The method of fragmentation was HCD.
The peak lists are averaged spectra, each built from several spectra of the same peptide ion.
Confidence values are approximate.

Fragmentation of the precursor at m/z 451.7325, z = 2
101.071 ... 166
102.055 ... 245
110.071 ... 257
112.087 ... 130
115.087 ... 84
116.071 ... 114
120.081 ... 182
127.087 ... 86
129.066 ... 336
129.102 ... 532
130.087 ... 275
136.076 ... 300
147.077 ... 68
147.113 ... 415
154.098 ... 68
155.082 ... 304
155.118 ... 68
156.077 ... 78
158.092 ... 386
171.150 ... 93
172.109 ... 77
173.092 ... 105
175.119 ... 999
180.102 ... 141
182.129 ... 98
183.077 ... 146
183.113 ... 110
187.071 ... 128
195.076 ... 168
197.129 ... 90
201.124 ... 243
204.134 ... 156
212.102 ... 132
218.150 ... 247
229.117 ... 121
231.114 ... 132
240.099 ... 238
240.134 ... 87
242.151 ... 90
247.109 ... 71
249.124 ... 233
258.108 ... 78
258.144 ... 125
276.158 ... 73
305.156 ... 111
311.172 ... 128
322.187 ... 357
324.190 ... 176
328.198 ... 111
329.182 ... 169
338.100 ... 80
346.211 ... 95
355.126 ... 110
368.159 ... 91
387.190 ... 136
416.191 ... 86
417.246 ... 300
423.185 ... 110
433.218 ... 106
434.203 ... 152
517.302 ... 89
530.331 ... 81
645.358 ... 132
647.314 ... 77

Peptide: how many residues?
Peptide length = 8 residues.

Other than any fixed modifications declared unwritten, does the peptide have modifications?
Nope.

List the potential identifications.
EQDIAQAK
Estimated confidence: 99%

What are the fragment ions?
y1 147.113; y2 218.150; y3 346.211; y4 417.246; y5 530.331; y6 645.358; b2 258.108; y1-H2O 129.102; y1-NH3 130.087; y2-NH3 201.124; y3-H2O 328.198; y3-NH3 329.182; b2-H2O 240.099; b3-H2O 355.126; a1 102.055; imm(Q) 101.071

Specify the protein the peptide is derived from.
UPF0194 membrane protein YbhG (ybhG, P75777), residues 178 to 185.